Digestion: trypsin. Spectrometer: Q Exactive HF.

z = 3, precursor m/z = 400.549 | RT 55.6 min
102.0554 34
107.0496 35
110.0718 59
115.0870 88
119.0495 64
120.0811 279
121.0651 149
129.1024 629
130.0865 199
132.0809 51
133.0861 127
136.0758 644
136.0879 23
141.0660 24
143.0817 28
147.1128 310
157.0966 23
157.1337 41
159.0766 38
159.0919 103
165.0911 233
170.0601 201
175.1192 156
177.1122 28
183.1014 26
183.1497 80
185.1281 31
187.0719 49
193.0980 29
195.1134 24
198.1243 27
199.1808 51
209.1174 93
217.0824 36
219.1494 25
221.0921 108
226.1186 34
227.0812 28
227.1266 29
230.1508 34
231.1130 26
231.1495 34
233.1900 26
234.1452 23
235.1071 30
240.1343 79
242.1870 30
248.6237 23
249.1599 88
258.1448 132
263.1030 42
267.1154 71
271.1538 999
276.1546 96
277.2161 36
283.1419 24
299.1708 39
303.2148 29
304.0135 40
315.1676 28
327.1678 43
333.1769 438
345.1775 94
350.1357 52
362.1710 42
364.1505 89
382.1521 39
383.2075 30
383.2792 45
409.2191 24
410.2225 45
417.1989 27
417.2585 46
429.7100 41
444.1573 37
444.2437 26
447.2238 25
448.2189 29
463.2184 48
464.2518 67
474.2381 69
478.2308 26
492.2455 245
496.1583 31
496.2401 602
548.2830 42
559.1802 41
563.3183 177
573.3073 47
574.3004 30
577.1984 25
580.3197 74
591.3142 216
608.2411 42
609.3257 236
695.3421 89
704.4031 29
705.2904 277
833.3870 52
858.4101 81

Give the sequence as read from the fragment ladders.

The precursor ion at m/z 400.549 carries charge 3+, so its neutral mass is 1198.625 Da.

Reading from the C-terminal end, the y series starts at water plus a proton (19.018):
y1 147.1128: +128.0950 = K
y2 276.1546: +129.0418 = E
y3 333.1769: +57.0223 = G
y4 496.2401: +163.0632 = Y
y5 609.3257: +113.0856 = L/I
The gap from the last y ion to the whole peptide (MH+) is 590.31, which corresponds to residues not identified by this step

For the b series, read from the N-terminus and start from a proton (1.007):
b2 230.1508: +229.1435 = possibly K + T (order not shown)
b3 345.1775: +115.0267 = D
b4 492.2455: +147.0680 = F
b5 591.3142: +99.0687 = V
b6 704.4031: +113.0889 = L/I

Partial sequence: [gap 229.1435]DFVLYGEK. Leu and Ile weigh the same, so both are written L.

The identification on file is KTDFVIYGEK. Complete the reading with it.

- KT: calculated 229.143, observed 229.1435
Whole peptide: calculated 1198.623 Da, measured 1198.625.

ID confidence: very strong
Annotated peaks: 136.0758 is immonium Y, 129.1024 is y(1)-18, 496.2401 is y(4), 333.1769 is y(3), 147.1128 is y(1), 120.0811 is immonium F, 492.2455 is b(4), 609.3257 is y(5), 591.3142 is b(5), 130.0865 is y(1)-17, 563.3183 is a(5), 258.1448 is y(2)-18, 276.1546 is y(2), 345.1775 is b(3), 364.1505 is internal TDF, 474.2381 is b(4)-18, 464.2518 is a(4), 350.1357 is internal YGE, 463.2184 is internal TDFV, 573.3073 is b(5)-18, 327.1678 is b(3)-18, 362.1710 is internal DFV, 102.0554 is immonium E, 230.1508 is b(2), 704.4031 is b(6), 315.1676 is y(3)-18, 478.2308 is y(4)-18, 248.6237 is y(4)^2+